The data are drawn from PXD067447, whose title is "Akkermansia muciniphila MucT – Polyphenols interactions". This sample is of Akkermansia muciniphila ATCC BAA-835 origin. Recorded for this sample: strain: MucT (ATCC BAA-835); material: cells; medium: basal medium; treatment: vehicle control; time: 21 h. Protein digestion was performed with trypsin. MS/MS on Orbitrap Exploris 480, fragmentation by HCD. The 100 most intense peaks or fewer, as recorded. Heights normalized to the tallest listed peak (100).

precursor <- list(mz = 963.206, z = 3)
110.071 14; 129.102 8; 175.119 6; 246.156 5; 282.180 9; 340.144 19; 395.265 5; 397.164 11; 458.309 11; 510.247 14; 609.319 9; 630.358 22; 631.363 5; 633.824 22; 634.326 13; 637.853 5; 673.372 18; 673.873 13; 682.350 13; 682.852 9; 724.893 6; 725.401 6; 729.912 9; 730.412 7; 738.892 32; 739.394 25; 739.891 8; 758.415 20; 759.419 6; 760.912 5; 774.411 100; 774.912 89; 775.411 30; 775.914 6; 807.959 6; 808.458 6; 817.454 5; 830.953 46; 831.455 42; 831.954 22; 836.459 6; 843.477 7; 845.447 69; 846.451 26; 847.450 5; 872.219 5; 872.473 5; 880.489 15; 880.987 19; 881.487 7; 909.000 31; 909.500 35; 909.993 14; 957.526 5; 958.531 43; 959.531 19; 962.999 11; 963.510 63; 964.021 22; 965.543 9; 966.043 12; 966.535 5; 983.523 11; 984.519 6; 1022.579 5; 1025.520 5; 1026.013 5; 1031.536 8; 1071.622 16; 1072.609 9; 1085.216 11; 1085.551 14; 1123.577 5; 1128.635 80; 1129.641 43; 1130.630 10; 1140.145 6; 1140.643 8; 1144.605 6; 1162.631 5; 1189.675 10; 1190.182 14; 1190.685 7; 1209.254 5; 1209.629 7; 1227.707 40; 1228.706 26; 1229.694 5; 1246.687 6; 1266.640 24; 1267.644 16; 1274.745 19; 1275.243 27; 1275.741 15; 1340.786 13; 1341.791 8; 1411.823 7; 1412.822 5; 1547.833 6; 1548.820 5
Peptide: MAHGIVARFPGEPLAIVGLLSQGDVIAR (almost certain, 99%)
PTMs: none; Share of listed intensity explained: 80%; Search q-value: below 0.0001; Protein: Bifunctional protein PyrR (pyrR, B2ULR4); Location: 22-49; Precursor neutral mass: 2886.596 Da
What each peak is: 110.071 imm. H, 175.119 y_1, 246.156 y_2, 282.180 int. PLA, 340.144 b_3, 395.265 int. PLAI, 397.164 b_4, 458.309 y_4, 510.247 b_5, 609.319 b_6, 630.358 y_6, 631.363 y_6 isotope, 633.824 b_12++, 634.326 b_12++ isotope, 682.350 b_13++, 682.852 b_13++ isotope, 738.892 b_14++, 739.394 b_14++ isotope, 739.891 b_14++ 2nd isotope, 758.415 y_7, 759.419 y_7 isotope, 774.411 b_15++, 774.912 b_15++ isotope, 775.411 b_15++ 2nd isotope, 775.914 b_15++ 3rd isotope, 808.458 a_8, 830.953 b_16++, 831.455 b_16++ isotope, 831.954 b_16++ 2nd isotope, 836.459 b_8, 845.447 y_8, 846.451 y_8 isotope, 847.450 y_8 2nd isotope, 880.489 b_17++, 880.987 b_17++ isotope, 881.487 b_17++ 2nd isotope, 909.000 b_18++, 909.500 b_18++ isotope, 957.526 precursor-NH3+++, 958.531 y_9, 959.531 y_9 isotope, 965.543 b_19++, 966.043 b_19++ isotope, 983.523 b_9, 984.519 b_9 isotope, 1071.622 y_10, 1128.635 y_11, 1129.641 y_11 isotope, 1140.145 y_22++, 1140.643 y_22++ isotope, 1189.675 y_23++, 1190.182 y_23++ isotope, 1190.685 y_23++ 2nd isotope, 1227.707 y_12, 1228.706 y_12 isotope, 1266.640 b_12, 1267.644 b_12 isotope, 1274.745 y_25++, 1275.243 y_25++ isotope, 1275.741 y_25++ 2nd isotope, 1340.786 y_13, 1341.791 y_13 isotope, 1411.823 y_14, 1412.822 y_14 isotope, 1547.833 b_15